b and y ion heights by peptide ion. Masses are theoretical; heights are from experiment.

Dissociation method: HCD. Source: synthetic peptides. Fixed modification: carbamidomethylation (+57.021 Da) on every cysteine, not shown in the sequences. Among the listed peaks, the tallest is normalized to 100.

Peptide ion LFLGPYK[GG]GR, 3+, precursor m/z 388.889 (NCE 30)
175.12|12[y1] 232.14|36[y2]
261.16|36[b2] 319.17|3[y4(2+)]
367.70|100[y5(2+)] 396.21|34[y6(2+)]
431.27|6[b4] 452.75|4[y7(2+)]
474.28|46[y3] 637.34|52[y4]
734.39|46[y5] 791.42|73[y6]
904.50|4[y7]

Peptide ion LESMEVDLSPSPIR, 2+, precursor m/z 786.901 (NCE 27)
175.12|6[y1] 243.13|46[b2]
330.17|33[b3] 385.26|9[y3]
461.21|5[b4] 472.29|5[y4]
556.80|1[y10(2+)] 569.34|78[y5]
590.25|12[b5] 622.32|2[y11(2+)]
656.37|82[y6] 665.84|2[y12(2+)]
689.32|8[b6] 769.46|42[y7]
804.34|10[b7] 884.48|100[y8]
917.43|5[b8] 983.55|70[y9]
1004.46|4[b9] 1112.59|50[y10]
1243.64|17[y11] 1330.67|62[y12]
1459.71|3[y13]

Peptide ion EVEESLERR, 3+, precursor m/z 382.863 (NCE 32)
166.11|27[y2(2+)] 175.12|27[y1]
229.12|3[b2] 230.63|5[y3(2+)]
287.18|9[y4(2+)] 330.69|62[y5(2+)]
395.21|54[y6(2+)] 459.74|100[y7(2+)]
509.27|6[y8(2+)] 573.35|2[y4]
660.38|4[y5]

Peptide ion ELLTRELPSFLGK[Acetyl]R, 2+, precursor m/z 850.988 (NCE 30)
175.12|44[y1] 243.13|18[b2]
345.22|2[y2] 402.25|9[y3]
457.27|3[b4] 515.33|3[y4]
613.37|12[b5] 622.86|5[y10(2+)]
662.40|4[y5] 673.38|11[y11(2+)]
729.92|11[y12(2+)] 742.41|16[b6]
749.43|9[y6] 786.47|100[y13(2+)]
846.48|91[y7] 855.49|35[b7]
959.57|34[y8] 1039.58|3[b9]
1088.61|32[y9] 1186.65|19[b10]
1299.73|23[b11] 1356.75|8[b12]
1526.86|20[b13]

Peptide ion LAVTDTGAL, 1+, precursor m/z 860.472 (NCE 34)
132.10|7[y1] 185.13|100[b2]
203.14|14[y2] 260.16|7[y3]
284.20|39[b3] 361.21|16[y4]
385.24|22[b4] 476.24|3[y5]
500.27|12[b5] 577.28|7[y6]
601.32|6[b6] 658.34|10[b7]
676.35|2[y7] 729.38|5[b8]